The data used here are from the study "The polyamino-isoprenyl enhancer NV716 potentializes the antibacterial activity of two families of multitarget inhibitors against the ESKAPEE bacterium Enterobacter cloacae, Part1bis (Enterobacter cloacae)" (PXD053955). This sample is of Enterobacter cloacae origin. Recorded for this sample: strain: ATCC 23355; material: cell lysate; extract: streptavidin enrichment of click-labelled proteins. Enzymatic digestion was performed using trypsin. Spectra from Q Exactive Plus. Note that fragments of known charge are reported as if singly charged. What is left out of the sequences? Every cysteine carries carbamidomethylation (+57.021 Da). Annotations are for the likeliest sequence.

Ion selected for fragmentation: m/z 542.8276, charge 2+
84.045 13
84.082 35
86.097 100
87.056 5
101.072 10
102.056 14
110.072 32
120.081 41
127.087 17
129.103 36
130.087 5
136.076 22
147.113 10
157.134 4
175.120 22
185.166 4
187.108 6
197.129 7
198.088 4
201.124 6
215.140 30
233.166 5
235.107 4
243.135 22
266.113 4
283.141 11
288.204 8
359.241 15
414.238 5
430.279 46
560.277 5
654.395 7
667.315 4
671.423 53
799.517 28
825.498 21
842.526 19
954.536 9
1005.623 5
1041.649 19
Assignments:
m/z 175.120: y1 +R
m/z 288.204: y2 +L
m/z 359.241: y3 +A
m/z 430.279: y4 +A
m/z 671.423: y6 +QI
m/z 842.526: y7 +K(+43.01)
m/z 243.135: b2 +LE
m/z 414.238: b3 +K(+43.01)
m/z 654.395: y6-NH3
m/z 825.498: y7-NH3
m/z 954.536: y8-NH3
m/z 215.140: a2
m/z 84.045: E-H2O immonium
m/z 86.097: L/I immonium
m/z 101.072: Q immonium
m/z 102.056: E immonium
Suggested sequence: LEK(+43.01)QIAALR
Confidence: 90%
Modifications: carbamylation on K3 | Formula: C47H85N15O14 | Error: +0.6 ppm | Backbone bonds with an ion: 6 of 8 | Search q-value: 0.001 | Precursor neutral mass: 1083.641 Da | Residues the ladder does not order: L1-E2, Q4-I5